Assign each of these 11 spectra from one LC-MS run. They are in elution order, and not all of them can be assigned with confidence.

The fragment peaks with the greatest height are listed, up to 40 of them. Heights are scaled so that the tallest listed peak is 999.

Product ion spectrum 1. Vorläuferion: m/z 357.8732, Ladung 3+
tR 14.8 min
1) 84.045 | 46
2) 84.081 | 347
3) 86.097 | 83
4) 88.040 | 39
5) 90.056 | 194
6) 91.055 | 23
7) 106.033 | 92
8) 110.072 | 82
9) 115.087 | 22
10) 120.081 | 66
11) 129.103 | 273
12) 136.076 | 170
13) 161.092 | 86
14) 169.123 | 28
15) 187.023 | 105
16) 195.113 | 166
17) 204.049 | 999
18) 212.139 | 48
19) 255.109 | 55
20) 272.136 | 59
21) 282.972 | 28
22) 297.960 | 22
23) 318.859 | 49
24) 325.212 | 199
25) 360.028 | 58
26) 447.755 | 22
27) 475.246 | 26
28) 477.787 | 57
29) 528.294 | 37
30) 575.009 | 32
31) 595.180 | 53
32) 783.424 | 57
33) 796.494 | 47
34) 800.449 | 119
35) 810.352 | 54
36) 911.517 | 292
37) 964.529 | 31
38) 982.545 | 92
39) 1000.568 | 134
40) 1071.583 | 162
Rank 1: DRIQRNKAA (strong)
Explained peaks: immonium K-NH3 84.081, b7 911.517, y1 90.056, b8 982.545, y2 161.092, immonium L/I 86.097, b2 272.136, b6 783.424, b2-NH3 255.109, immonium Q-NH3 84.045, a1 88.040, b7-NH3++ 447.755

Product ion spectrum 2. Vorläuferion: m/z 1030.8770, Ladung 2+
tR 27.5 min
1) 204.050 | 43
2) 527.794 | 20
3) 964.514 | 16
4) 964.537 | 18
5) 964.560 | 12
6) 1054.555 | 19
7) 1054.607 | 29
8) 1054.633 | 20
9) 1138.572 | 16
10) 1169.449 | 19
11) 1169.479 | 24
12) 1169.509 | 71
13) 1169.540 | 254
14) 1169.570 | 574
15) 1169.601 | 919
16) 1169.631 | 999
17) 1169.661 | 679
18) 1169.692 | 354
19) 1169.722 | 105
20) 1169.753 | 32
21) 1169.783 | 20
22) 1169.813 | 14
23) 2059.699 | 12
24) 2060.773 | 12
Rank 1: unknown

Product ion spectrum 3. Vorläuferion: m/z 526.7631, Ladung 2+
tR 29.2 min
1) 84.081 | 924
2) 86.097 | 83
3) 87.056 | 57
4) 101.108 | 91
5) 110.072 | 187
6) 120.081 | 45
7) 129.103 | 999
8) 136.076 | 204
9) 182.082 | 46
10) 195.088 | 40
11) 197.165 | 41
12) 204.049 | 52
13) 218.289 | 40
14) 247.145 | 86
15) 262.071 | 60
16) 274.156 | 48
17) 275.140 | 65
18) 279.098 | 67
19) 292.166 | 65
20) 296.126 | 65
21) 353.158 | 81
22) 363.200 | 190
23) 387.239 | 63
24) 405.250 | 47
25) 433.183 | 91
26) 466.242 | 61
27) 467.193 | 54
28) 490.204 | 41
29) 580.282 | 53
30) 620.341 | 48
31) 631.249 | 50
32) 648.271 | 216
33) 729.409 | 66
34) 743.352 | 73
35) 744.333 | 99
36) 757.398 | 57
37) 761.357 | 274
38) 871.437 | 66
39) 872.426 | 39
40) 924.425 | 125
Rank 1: KYIAFTM[+15.9949]Y (moderate)
Explained peaks: immonium K-NH3 84.081, y6 761.357, y5 648.271, immonium Y 136.076, y7 924.425, a1 101.108, immonium L/I 86.097, y6-H2O 743.352, b7 871.437, b2-NH3 275.140, b2 292.166, b3-H2O 387.239, b2-H2O 274.156, b3 405.250, y1 182.082, immonium F 120.081

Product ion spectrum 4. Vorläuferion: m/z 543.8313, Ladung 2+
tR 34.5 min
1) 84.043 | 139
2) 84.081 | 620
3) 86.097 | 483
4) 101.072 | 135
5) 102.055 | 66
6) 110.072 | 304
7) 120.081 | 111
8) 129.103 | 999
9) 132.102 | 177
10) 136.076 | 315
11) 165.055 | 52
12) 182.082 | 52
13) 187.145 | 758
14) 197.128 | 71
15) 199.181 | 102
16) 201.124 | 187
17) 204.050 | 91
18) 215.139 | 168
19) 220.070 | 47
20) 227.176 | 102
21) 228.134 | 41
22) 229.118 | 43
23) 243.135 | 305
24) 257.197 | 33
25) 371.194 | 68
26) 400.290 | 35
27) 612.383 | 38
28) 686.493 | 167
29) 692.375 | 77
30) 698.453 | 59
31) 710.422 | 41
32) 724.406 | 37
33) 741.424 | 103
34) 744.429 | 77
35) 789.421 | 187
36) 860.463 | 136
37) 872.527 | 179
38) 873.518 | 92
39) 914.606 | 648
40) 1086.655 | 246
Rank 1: TLKKQVQEL (strong)
Explained peaks: a2 187.145, immonium K-NH3 84.081, immonium L/I 86.097, y2-H2O 243.135, prec 1086.655, y7 872.527, y1 132.102, b2 215.139, immonium Q 101.072, y6 744.429, b2-H2O 197.128, y3-H2O 371.194, immonium E 102.055, b6 698.453

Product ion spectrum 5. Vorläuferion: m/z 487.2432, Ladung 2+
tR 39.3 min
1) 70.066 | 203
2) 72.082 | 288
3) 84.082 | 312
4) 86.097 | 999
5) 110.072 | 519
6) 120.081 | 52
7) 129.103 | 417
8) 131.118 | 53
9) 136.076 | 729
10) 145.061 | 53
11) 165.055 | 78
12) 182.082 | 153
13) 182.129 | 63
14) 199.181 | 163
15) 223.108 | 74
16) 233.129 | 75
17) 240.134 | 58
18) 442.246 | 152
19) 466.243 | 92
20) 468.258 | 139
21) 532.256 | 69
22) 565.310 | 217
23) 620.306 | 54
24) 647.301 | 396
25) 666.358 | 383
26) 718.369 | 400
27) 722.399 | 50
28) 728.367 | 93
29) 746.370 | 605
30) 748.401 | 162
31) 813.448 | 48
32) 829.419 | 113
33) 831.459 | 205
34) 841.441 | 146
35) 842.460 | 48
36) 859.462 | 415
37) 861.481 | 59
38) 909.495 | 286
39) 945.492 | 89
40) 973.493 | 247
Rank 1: GSYTVRAGY (very strong)
Explained peaks: immonium Y 136.076, y6 666.358, immonium V 72.082, y5 565.310, y1 182.082, y7 829.419, y4 466.243, b2 145.061

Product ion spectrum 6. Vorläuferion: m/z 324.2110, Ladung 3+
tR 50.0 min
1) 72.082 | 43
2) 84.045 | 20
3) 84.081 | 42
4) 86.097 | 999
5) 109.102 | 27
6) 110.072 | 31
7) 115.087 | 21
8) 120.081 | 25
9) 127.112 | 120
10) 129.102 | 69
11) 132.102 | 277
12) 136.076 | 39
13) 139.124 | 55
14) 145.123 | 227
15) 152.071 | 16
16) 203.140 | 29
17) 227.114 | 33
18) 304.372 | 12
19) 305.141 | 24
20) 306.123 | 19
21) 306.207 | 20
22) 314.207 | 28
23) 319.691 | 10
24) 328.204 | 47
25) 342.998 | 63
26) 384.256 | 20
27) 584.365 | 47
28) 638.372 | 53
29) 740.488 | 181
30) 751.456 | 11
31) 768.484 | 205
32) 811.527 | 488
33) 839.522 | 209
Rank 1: SRIARALAL (strong)
Explained peaks: immonium L/I 86.097, a8 811.527, y1 132.102, b8 839.522, b7 768.484, a7 740.488, b6-NH3 638.372, b5 584.365, b6++ 328.204, b2-NH3 227.114, y2 203.140, b7-NH3 751.456, b6-NH3++ 319.691

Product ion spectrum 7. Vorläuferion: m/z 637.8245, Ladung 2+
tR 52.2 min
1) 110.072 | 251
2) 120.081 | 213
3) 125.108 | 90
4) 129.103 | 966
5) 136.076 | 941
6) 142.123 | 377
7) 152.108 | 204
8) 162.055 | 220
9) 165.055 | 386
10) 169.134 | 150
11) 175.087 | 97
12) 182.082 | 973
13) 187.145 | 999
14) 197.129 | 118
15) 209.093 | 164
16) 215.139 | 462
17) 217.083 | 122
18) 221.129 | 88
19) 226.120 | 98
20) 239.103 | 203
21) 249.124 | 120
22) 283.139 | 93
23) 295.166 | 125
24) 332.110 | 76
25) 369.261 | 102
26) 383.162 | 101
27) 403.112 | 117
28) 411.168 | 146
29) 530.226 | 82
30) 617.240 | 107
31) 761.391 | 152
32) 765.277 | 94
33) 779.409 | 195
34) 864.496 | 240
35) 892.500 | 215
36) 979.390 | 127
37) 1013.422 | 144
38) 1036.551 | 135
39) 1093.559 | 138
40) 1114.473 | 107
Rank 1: RVFTSSTISGGY (strong)
Explained peaks: y1 182.082, immonium Y 136.076, a8 864.496, b8 892.500, immonium F 120.081, y2 239.103, b7 779.409, b7-H2O 761.391, b11 1093.559, b10 1036.551, y4 383.162

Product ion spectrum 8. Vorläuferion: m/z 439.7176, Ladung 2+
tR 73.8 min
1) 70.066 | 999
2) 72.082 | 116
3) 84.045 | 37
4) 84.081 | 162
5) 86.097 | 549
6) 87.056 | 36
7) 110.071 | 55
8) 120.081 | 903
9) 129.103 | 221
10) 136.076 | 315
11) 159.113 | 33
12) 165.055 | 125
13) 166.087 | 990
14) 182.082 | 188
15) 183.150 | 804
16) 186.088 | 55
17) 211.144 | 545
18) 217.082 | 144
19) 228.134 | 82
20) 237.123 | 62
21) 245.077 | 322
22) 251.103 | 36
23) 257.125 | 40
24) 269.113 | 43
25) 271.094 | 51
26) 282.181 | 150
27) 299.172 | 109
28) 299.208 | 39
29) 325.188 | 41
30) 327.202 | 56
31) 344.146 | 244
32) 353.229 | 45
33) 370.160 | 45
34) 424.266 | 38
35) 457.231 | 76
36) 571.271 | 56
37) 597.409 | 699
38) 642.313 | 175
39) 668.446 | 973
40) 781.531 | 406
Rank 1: DEVLNAAF (strong)
Explained peaks: y1 166.087, immonium F 120.081, immonium L/I 86.097, b2 245.077, b3 344.146, b6 642.313, a2 217.082, immonium V 72.082, internal LNA 299.172, b4 457.231, y2 237.123, b5 571.271, internal VLN 327.202, internal NAA 257.125, immonium E-H2O 84.045, immonium N 87.056

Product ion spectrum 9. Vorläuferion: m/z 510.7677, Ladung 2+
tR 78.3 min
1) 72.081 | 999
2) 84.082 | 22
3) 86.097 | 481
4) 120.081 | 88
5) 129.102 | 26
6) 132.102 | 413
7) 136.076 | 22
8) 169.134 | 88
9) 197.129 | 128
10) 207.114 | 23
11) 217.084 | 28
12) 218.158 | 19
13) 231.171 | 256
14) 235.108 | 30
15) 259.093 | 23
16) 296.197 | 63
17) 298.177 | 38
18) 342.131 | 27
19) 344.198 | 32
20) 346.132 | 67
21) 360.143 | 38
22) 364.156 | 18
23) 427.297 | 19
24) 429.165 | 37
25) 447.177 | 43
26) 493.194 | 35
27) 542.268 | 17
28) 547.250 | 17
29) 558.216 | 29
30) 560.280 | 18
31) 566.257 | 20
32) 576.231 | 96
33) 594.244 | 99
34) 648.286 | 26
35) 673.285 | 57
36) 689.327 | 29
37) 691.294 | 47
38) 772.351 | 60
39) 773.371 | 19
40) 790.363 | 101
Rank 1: FSEETPVVL (strong)
Explained peaks: immonium V 72.081, immonium L/I 86.097, y1 132.102, y2 231.171, internal PV 197.129, b7 790.363, b5 594.244, b5-H2O 576.231, immonium F 120.081, internal PV-CO 169.134, internal PVV 296.197, b7-H2O 772.351, b6-H2O 673.285, b6 691.294, internal SEET 447.177, internal EET 360.143, internal TPV 298.177, b4 493.194, b2 235.108, internal SE 217.084, internal EET-H2O 342.131, internal EE 259.093, a2 207.114, y4 427.297, b3 364.156

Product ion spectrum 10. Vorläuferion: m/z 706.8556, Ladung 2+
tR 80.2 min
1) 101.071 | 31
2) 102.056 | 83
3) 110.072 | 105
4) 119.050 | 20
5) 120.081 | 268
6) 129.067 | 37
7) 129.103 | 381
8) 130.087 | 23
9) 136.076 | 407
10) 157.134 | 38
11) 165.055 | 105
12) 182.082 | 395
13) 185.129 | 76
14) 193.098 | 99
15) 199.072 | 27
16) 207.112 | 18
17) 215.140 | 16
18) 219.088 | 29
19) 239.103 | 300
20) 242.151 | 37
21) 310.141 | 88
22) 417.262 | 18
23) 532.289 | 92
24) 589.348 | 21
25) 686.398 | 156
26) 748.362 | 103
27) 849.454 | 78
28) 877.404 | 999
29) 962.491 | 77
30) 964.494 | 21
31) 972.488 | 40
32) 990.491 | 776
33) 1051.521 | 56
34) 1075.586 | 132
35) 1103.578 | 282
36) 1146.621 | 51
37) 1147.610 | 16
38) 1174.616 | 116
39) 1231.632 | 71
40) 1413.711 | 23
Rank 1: RIFDSEEILAGY (very strong)
Explained peaks: b7 877.404, b8 990.491, immonium Y 136.076, y1 182.082, y2 239.103, b9 1103.578, immonium F 120.081, a9 1075.586, b10 1174.616, b6 748.362, b4 532.289, y3 310.141, immonium E 102.056, a8 962.491, internal LA 185.129, b11 1231.632, a10 1146.621, b8-H2O 972.488, internal LA-CO 157.134, internal AG 129.067, internal LAG 242.151, internal AG-CO 101.071, b3 417.262

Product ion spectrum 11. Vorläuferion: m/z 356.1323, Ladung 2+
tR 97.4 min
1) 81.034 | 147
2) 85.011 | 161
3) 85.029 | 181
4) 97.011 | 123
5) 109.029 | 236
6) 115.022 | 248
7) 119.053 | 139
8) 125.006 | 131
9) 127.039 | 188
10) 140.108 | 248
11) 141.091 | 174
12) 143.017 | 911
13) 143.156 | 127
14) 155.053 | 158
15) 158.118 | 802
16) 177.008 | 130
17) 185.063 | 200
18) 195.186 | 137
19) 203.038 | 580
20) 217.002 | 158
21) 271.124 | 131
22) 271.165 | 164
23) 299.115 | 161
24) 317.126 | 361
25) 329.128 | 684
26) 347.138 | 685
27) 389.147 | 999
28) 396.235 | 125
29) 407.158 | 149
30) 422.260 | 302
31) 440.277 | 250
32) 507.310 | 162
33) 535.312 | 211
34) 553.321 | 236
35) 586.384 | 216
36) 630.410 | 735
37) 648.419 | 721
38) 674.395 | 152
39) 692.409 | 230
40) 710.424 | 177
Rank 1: no reliable match

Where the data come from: The sample was prepared from Homo sapiens. The sample: extract: MHC class I immunoprecipitated peptides. These are peptides measured without any protease digest. The mass spectrometer was orbitrap.